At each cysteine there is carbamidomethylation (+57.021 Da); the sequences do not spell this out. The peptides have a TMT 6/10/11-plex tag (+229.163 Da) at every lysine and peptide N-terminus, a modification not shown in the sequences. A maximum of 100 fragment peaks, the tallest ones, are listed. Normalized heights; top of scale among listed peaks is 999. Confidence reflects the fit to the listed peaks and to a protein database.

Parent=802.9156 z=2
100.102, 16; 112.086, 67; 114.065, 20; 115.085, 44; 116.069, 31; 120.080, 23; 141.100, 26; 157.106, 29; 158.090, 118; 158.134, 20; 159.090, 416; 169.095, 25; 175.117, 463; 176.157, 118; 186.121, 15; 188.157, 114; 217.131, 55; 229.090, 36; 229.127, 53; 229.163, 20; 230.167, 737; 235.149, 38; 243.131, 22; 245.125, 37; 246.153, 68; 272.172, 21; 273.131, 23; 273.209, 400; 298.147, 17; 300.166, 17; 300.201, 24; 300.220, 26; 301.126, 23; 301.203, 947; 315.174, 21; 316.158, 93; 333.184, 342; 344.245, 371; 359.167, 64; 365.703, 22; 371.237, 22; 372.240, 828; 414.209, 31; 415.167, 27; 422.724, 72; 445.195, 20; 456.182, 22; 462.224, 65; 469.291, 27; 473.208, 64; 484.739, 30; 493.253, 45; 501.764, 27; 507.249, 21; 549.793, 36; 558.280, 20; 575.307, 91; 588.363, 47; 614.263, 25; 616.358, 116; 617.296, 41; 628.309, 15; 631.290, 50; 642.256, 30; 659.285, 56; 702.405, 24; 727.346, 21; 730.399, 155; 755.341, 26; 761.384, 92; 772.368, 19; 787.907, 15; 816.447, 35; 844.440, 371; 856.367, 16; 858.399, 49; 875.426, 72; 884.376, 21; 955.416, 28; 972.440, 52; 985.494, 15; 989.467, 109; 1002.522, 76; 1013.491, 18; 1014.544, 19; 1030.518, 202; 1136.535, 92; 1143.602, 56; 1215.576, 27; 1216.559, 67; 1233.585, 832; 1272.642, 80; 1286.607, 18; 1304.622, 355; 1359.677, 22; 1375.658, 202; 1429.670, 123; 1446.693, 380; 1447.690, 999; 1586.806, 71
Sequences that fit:
- AAPFNNWLESAR	99%
Theoretical neutral mass: 1603.8310 Da | Mass error: -8.9 ppm | Measured neutral mass: 1603.817 Da
Fragment matches: 175.117 [y1] | 246.153 [y2] | 333.184 [y3] | 462.224 [y4] | 575.307 [y5] | 761.384 [y6] | 875.426 [y7] | 989.467 [y8] | 1136.535 [y9] | 1233.585 [y10] | 617.296 [y10^2+] | 1304.622 [y11] | 301.203 [b1] | 372.240 [b2] | 469.291 [b3] | 616.358 [b4] | 730.399 [b5] | 844.440 [b6] | 1030.518 [b7] | 1143.602 [b8] | 1272.642 [b9] | 1359.677 [b10] | 157.106 [y1-H2O] | 158.090 [y1-NH3] | 229.127 [y2-NH3] | 315.174 [y3-H2O] | 316.158 [y3-NH3] | 445.195 [y4-NH3] | 558.280 [y5-NH3] | 858.399 [y7-NH3] | 972.440 [y8-NH3] | 1215.576 [y10-H2O] | 1216.559 [y10-NH3] | 1286.607 [y11-H2O] | 1013.491 [b7-NH3] | 273.209 [a1] | 344.245 [a2] | 588.363 [a4] | 702.405 [a5] | 816.447 [a6] | 1002.522 [a7] | 141.100 [int(AP-CO)] | 169.095 [int(AP)] | 217.131 [int(PF-CO)] | 229.090 [int(NN)] | 243.131 [int(LE)] | 245.125 [int(PF)] | 272.172 [int(WL-CO)] | 273.131 [int(NW-CO)] | 300.166 [int(WL)] | 301.126 [int(NW)] | 359.167 [int(PFN)] | 414.209 [int(NWL)] | 415.167 [int(NNW)] | 473.208 [int(PFNN)] | 659.285 [int(PFNNW)] | 772.368 [int(PFNNWL)] | 112.086 [immonium R-NH3] | 120.080 [immonium F] | 159.090 [immonium W] | 230.167 [intact tag]

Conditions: The sample originates from Nematostella vectensis. Recorded for this sample: material: decellularized mesoglea (extracellular matrix). Protease used: trypsin. The measurements were made on Q Exactive.